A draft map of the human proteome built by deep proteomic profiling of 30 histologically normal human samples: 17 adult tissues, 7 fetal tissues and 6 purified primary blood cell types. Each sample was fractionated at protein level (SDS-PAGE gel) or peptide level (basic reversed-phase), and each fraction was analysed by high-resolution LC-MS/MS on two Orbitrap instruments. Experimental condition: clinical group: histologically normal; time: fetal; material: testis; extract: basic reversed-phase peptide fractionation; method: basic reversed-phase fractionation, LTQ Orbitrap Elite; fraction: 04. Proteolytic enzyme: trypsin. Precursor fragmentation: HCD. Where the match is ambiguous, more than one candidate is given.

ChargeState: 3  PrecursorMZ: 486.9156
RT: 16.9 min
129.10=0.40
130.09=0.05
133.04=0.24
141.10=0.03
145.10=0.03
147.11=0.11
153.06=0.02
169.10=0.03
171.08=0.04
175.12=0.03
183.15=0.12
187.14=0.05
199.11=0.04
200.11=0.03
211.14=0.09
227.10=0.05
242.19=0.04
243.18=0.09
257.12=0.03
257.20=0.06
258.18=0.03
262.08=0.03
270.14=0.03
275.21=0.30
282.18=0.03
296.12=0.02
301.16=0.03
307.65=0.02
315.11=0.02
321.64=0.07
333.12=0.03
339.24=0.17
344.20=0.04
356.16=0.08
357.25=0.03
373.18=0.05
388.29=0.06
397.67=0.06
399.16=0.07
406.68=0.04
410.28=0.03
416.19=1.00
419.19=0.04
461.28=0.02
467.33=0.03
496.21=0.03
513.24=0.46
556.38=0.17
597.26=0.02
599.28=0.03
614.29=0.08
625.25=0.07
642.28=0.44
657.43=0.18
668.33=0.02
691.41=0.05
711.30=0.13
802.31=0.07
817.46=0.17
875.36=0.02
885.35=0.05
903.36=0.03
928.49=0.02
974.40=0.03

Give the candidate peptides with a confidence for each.
[Carbamyl]-RTDPEC[Carbamidomethyl]TAPIKK
Estimated probability: 0.99

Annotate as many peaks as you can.
147.11 [y1+]; 275.21 [y2+]; 388.29 [y3+]; 243.18 [y4++]; 556.38 [y5+]; 657.43 [y6+]; 817.46 [y7+]; 200.11 [b1+]; 301.16 [b2+]; 416.19 [b3+]; 513.24 [b4+]; 257.12 [b4++]; 642.28 [b5+]; 321.64 [b5++]; 802.31 [b6+]; 903.36 [b7+]; 974.40 [b8+]; 129.10 [y1-H2O+]; 130.09 [y1-NH3+]; 257.20 [y2-H2O+]; 258.18 [y2-NH3+]; 467.33 [y4-H2O+]; 928.49 [y8-H2O+]; 399.16 [b3-NH3+]; 496.21 [b4-NH3+]; 625.25 [b5-NH3+]; 885.35 [b7-H2O+]; 614.29 [a5+]; 875.36 [a7+]; 141.10 [AP-CO internal]; 169.10 [AP internal]; 183.15 [PI-CO internal]; 199.11 [PE-CO internal]; 211.14 [PI internal]; 227.10 [PE internal]; 242.19 [IK internal]; 262.08 [C[Carbamidomethyl]T internal]; 270.14 [TAP internal]; 282.18 [API internal]; 315.11 [C[Carbamidomethyl]TA-H2O internal]; 333.12 [C[Carbamidomethyl]TA internal]; 339.24 [PIK internal]; 410.28 [APIK internal]; 133.04 [immonium C(cam)]

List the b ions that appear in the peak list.
b1, b2, b3, b4, b5, b6, b7 and b8.

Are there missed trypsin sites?
Missed after R1 and K11; count 2.

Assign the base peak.
m/z 416.19 is b3+: the first 3 residues (RTD), charge 1+.

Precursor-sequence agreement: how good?
By calculation the m/z is 486.9172, which means an error of -3.2 ppm.